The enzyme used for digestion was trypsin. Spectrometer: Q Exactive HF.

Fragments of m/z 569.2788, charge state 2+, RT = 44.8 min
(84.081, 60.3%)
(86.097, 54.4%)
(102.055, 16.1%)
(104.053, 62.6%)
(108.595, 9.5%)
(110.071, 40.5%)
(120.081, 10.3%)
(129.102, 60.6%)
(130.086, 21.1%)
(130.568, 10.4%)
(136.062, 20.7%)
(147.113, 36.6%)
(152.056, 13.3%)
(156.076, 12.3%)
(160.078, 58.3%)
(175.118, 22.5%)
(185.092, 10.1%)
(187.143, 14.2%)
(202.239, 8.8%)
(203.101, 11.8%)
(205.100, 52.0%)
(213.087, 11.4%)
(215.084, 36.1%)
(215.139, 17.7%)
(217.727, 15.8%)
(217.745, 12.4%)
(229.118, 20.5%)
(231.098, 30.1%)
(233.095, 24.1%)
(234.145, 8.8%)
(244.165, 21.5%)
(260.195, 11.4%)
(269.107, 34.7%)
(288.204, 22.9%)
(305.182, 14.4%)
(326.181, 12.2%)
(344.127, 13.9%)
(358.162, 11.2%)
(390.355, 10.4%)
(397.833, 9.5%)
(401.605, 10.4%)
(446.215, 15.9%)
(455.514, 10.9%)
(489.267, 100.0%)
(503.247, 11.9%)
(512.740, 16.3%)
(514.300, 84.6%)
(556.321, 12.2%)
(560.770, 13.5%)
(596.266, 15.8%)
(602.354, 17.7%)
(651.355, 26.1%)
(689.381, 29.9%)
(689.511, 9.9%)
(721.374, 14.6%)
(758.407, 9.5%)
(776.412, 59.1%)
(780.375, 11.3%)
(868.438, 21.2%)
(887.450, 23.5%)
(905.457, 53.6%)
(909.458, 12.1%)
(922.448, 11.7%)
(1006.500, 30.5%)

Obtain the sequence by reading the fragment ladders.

Precursor record: m/z 569.2788 | charge 2+ | neutral mass 1136.543 Da.

y ions in order from the C-terminus, measured from water plus a proton (19.018):
y1 147.113: +128.095 = K
y2 234.145: +87.032 = S
y3 305.182: +71.037 = A
y5 489.267: +184.085 = a gap consistent with P + S
y6 602.354: +113.087 = L/I
y7 689.381: +87.027 = S
y8 776.412: +87.031 = S
y9 905.457: +129.045 = E
y10 1006.500: +101.043 = T
Last y -> MH+ (whole peptide): 131.05 = M

The steps fix MTESSL(184.085 Da)ASK, where a mass stands for residues that they leave open. Any L could be I.

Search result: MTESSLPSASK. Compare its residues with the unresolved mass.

184.085: PS, 184.085 by calculation
Calculated mass 1136.538 Da; observed 1136.543 Da.

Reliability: confident, 99%
Peak annotations: 489.267 is y5, 104.053 is imm. M, 129.102 is y1-H2O, 84.081 is imm. K-NH3, 776.412 is y8, 86.097 is imm. L/I, 905.457 is y9, 205.100 is a2, 147.113 is y1, 215.084 is b2-H2O, 1006.500 is y10, 231.098 is int. TE, 689.381 is y7, 233.095 is b2, 887.450 is y9-H2O, 130.086 is y1-NH3, 602.354 is y6, 102.055 is imm. E, 305.182 is y3, 344.127 is b3-H2O, 560.770 is precursor-NH3++, 203.101 is int. TE-CO, 213.087 is int. TE-H2O, 185.092 is int. PS, 758.407 is y8-H2O, 234.145 is y2